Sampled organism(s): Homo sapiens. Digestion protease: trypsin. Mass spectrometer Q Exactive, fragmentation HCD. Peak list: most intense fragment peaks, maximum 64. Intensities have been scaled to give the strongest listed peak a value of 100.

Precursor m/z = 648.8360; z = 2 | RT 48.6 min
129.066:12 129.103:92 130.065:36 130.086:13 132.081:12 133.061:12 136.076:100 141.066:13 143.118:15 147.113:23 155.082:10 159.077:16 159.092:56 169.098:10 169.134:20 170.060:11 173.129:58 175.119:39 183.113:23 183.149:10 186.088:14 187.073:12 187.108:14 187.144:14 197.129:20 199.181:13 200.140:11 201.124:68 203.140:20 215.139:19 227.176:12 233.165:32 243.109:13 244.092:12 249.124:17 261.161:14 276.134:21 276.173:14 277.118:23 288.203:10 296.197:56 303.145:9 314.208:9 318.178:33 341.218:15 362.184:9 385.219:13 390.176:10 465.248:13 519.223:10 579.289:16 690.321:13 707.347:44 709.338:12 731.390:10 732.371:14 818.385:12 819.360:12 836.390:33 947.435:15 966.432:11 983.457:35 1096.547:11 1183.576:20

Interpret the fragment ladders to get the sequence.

With a charge of 2+, the precursor at m/z 648.8360 amounts to 1295.657 Da as a neutral molecule.

y series | from C-terminus | start H2O + H+ (19.018):
y1 133.061: +114.043 = N
y3 318.178: +185.117 = a gap that fits G + K (order open)
y4 465.248: +147.070 = F
y5 579.289: +114.041 = N
y? 707.347: +128.058 = a gap that fits Q, or A + G (order open)
y? 836.390: +129.043 = E
y? 983.457: +147.067 = F
y? 1096.547: +113.090 = L/I
y? 1183.576: +87.029 = S
From: last y ion; to: whole peptide (MH+); difference: 113.09 = L/I

We read the b series from the N-terminus, starting from a proton (1.007):
b2 201.124: +200.117 = a gap that fits L/I + S, or T + V (order open)
b3 314.208: +113.084 = L/I

Putting the steps together: LSLFE(128.058 Da)NF(185.117 Da)N. This is not a full sequence. L is written for L/I.

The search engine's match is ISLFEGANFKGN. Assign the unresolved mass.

GA accounts for the 128.058 gap (calc. 128.059).
KG accounts for the 185.117 gap (calc. 185.116).
The peptide's calculated mass is 1295.651 Da.

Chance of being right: 99%
Ion assignments: 133.06: y1; 173.13: a2; 183.11: b2-H2O; 201.12: b2; 243.11: int. GAN; 296.20: b3-H2O; 314.21: b3; 318.18: y3; 390.18: int. GANF; 465.25: y4; 579.29: y5; 690.32: y7-NH3; 707.35: y7; 818.39: y8-H2O; 819.36: y8-NH3; 836.39: y8; 966.43: y9-NH3; 983.46: y9; 1096.55: y10; 1183.58: y11